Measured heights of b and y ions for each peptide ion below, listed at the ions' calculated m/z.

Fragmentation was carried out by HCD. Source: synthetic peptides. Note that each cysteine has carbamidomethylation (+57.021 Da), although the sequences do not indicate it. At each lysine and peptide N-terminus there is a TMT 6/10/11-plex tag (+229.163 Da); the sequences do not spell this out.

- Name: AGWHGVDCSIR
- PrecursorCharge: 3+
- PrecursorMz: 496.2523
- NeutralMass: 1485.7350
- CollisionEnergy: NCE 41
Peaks
(175.119,999)[y(1)]  (288.203,120)[y(2)]  (301.207,350)[b(1)]  (341.187,440)[b(4)^2+]  (358.229,919)[b(2)]  (369.698,440)[b(5)^2+]  (419.232,60)[b(6)^2+]  (472.224,60)[y(8)^2+]
(476.746,160)[b(7)^2+]  (535.266,819)[y(4)]  (544.308,519)[b(3)]  (650.293,450)[y(5)]  (749.361,180)[y(6)]  (806.383,969)[y(7)]  (837.457,50)[b(6)]  (943.441,80)[y(8)]
//

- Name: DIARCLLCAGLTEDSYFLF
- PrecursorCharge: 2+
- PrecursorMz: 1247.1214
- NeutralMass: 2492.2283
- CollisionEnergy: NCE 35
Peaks
(166.086,30)[y(1)]  (279.170,70)[y(2)]  (345.197,170)[b(1)]  (458.281,40)[b(2)]  (529.318,30)[b(3)]  (651.847,40)[b(9)^2+]  (680.357,200)[b(10)^2+]  (685.419,30)[b(4)]
(736.899,170)[b(11)^2+]  (787.423,170)[b(12)^2+]  (851.945,200)[b(13)^2+]  (909.458,999)[b(14)^2+]  (952.974,539)[b(15)^2+]  (958.534,70)[b(6)]  (1034.506,220)[b(16)^2+]  (1071.618,140)[b(7)]
(1108.040,100)[b(17)^2+]  (1164.582,20)[b(18)^2+]  (1231.649,30)[b(8)]  (1302.686,50)[b(9)]  (1359.707,60)[b(10)]  (1472.792,60)[b(11)]  (1817.909,40)[b(14)]
//

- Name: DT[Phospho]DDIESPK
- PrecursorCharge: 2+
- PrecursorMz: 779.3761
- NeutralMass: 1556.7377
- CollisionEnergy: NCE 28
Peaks
(345.197,500)[b(1)]  (376.276,230)[y(1)]  (473.328,999)[y(2)]  (526.211,649)[b(2)]  (560.361,809)[y(3)]  (641.238,519)[b(3)]  (689.403,529)[y(4)]  (756.265,729)[b(4)]
(802.487,849)[y(5)]  (869.349,330)[b(5)]  (917.514,619)[y(6)]  (998.392,340)[b(6)]  (1032.541,929)[y(7)]  (1085.424,110)[b(7)]  (1213.555,110)[y(8)]
//

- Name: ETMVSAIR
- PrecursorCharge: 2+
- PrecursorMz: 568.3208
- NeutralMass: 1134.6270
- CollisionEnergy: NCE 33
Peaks
(175.119,999)[y(1)]  (288.203,40)[y(2)]  (359.213,240)[b(1)]  (446.272,50)[y(4)]  (460.260,80)[b(2)]  (545.341,50)[y(5)]  (591.301,140)[b(3)]  (676.381,40)[y(6)]
(690.369,130)[b(4)]  (777.429,240)[y(7)]  (848.439,280)[b(6)]  (961.523,130)[b(7)]
//

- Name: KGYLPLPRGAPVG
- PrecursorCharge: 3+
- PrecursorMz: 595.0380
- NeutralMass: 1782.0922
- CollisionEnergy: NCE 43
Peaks
(175.108,50)[y(2)]  (272.160,400)[y(3)]  (294.218,110)[b(1)^2+]  (322.728,360)[b(2)^2+]  (343.198,10)[y(4)]  (404.260,999)[b(3)^2+]  (460.802,839)[b(4)^2+]  (509.328,250)[b(5)^2+]
(556.320,30)[y(6)]  (565.871,539)[b(6)^2+]  (587.428,80)[b(1)]  (614.397,40)[b(7)^2+]  (644.450,70)[b(2)]  (653.373,330)[y(7)]  (692.447,20)[b(8)^2+]  (720.958,40)[b(9)^2+]
(756.477,20)[b(10)^2+]  (766.457,110)[y(8)]  (805.003,20)[b(11)^2+]  (807.513,170)[b(3)]  (863.510,649)[y(9)]  (920.597,160)[b(4)]  (976.594,120)[y(10)]  (1130.734,50)[b(6)]
(1139.657,30)[y(11)]  (1196.679,130)[y(12)]
//

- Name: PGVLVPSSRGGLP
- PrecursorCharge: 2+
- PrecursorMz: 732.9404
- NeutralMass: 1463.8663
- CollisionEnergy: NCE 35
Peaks
(116.071,210)[y(1)]  (229.155,30)[y(2)]  (384.244,280)[b(2)]  (483.313,579)[b(3)]  (561.845,280)[b(9)^2+]  (586.331,30)[y(6)]  (590.356,50)[b(10)^2+]  (596.397,729)[b(4)]
(618.867,150)[b(11)^2+]  (673.363,60)[y(7)]  (675.409,420)[b(12)^2+]  (695.465,999)[b(5)]  (770.416,729)[y(8)]  (869.484,280)[y(9)]  (879.550,40)[b(7)]  (966.582,30)[b(8)]
(982.568,410)[y(10)]  (1081.636,90)[y(11)]  (1138.658,150)[y(12)]  (1236.726,230)[b(11)]
//

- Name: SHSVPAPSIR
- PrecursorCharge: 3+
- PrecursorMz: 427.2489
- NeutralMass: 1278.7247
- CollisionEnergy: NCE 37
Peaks
(175.119,180)[y(1)]  (227.634,480)[b(2)^2+]  (236.648,120)[y(4)^2+]  (271.150,360)[b(3)^2+]  (288.203,40)[y(2)]  (317.202,150)[b(1)]  (320.692,60)[y(6)^2+]  (375.235,80)[y(3)]
(453.256,20)[b(7)^2+]  (454.261,450)[b(2)]  (472.288,689)[y(4)]  (541.293,470)[b(3)]  (543.325,220)[y(5)]  (640.378,999)[y(6)]  (739.446,20)[y(7)]
//

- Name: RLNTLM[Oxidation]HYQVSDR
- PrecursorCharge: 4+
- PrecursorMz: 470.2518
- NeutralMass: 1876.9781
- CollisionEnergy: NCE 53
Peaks
(175.119,999)[y(1)]  (193.639,160)[b(1)^2+]  (250.181,20)[b(2)^2+]  (290.146,80)[y(2)]  (307.203,100)[b(3)^2+]  (357.727,330)[b(4)^2+]  (377.178,190)[y(3)]  (386.271,80)[b(1)]
(414.269,200)[b(5)^2+]  (476.246,150)[y(4)]  (487.786,30)[b(6)^2+]  (499.355,30)[b(2)]  (604.305,80)[y(5)]  (613.398,30)[b(3)]  (714.446,80)[b(4)]  (767.368,40)[y(6)]
(827.530,60)[b(5)]
//

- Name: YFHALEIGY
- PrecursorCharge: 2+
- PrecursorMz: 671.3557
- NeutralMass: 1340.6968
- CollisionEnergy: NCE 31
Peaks
(182.081,50)[y(1)]  (239.103,80)[y(2)]  (352.187,30)[y(3)]  (374.703,719)[b(4)^2+]  (393.234,30)[b(1)]  (431.245,320)[b(5)^2+]  (495.766,999)[b(6)^2+]  (540.302,150)[b(2)]
(552.308,70)[b(7)^2+]  (580.819,70)[b(8)^2+]  (677.361,210)[b(3)]  (748.398,240)[b(4)]  (861.482,100)[b(5)]  (990.525,140)[b(6)]
//

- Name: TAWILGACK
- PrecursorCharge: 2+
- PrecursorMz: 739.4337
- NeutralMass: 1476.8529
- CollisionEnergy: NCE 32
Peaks
(331.218,470)[b(1)]  (376.276,300)[y(1)]  (402.255,719)[b(2)]  (536.306,360)[y(2)]  (588.334,919)[b(3)]  (607.344,210)[y(3)]  (664.365,999)[y(4)]  (701.418,789)[b(4)]
(777.449,999)[y(5)]  (814.502,509)[b(5)]  (871.524,180)[b(6)]  (890.533,569)[y(6)]  (942.561,190)[b(7)]  (1076.612,410)[y(7)]  (1102.592,70)[b(8)]  (1147.650,320)[y(8)]
//

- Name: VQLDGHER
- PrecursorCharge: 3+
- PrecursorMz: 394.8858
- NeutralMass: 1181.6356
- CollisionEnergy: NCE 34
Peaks
(175.119,290)[y(1)]  (221.114,340)[y(3)^2+]  (249.625,340)[y(4)^2+]  (304.162,340)[y(2)]  (307.138,60)[y(5)^2+]  (329.239,659)[b(1)]  (441.220,170)[y(3)]  (457.297,999)[b(2)]
(498.242,699)[y(4)]  (570.381,110)[b(3)]  (613.269,410)[y(5)]  (685.408,160)[b(4)]  (726.353,80)[y(6)]  (742.430,60)[b(5)]  (854.411,20)[y(7)]
//

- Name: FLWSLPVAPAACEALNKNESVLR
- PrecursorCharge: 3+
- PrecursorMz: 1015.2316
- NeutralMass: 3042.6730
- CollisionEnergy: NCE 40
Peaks
(175.119,250)[y(1)]  (288.203,40)[y(2)]  (377.239,789)[b(1)]  (474.303,230)[y(4)]  (490.323,789)[b(2)]  (537.827,30)[y(7)^2+]  (594.849,30)[y(8)^2+]  (603.346,40)[y(5)]
(676.402,460)[b(3)]  (686.909,80)[y(10)^2+]  (717.389,120)[y(6)]  (763.434,999)[b(4)]  (831.446,60)[y(12)^2+]  (866.964,30)[y(13)^2+]  (876.518,679)[b(5)]  (902.483,60)[y(14)^2+]
(951.009,320)[y(15)^2+]  (973.571,50)[b(6)]  (986.528,170)[y(16)^2+]  (1072.639,150)[b(7)]  (1074.647,90)[y(7)]  (1084.588,160)[y(18)^2+]  (1143.676,140)[b(8)]  (1184.646,30)[y(20)^2+]
(1188.690,130)[y(8)]  (1301.774,110)[y(9)]  (1372.811,130)[y(10)]  (1501.854,60)[y(11)]  (1661.884,70)[y(12)]  (1732.921,50)[y(13)]  (1803.958,50)[y(14)]  (1901.011,230)[y(15)]
(1972.048,50)[y(16)]
//

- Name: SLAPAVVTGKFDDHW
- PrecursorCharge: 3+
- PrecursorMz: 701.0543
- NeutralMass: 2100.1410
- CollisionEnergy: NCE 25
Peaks
(669.413,333)[b(5)]  (768.482,333)[b(6)]  (822.990,999)[b(12)^2+]  (880.503,999)[b(13)^2+]
//

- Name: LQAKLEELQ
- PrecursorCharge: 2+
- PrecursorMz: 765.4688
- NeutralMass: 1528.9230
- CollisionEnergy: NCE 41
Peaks
(147.076,260)[y(1)]  (260.160,90)[y(2)]  (343.254,779)[b(1)]  (450.308,549)[b(4)^2+]  (471.313,769)[b(2)]  (506.850,290)[b(5)^2+]  (542.350,390)[b(3)]  (571.371,999)[b(6)^2+]
(635.892,879)[b(7)^2+]  (692.434,110)[b(8)^2+]  (899.608,80)[b(4)]  (988.588,110)[y(6)]  (1012.692,40)[b(5)]  (1059.625,110)[y(7)]  (1141.734,50)[b(6)]  (1187.683,80)[y(8)]
(1270.777,50)[b(7)]
//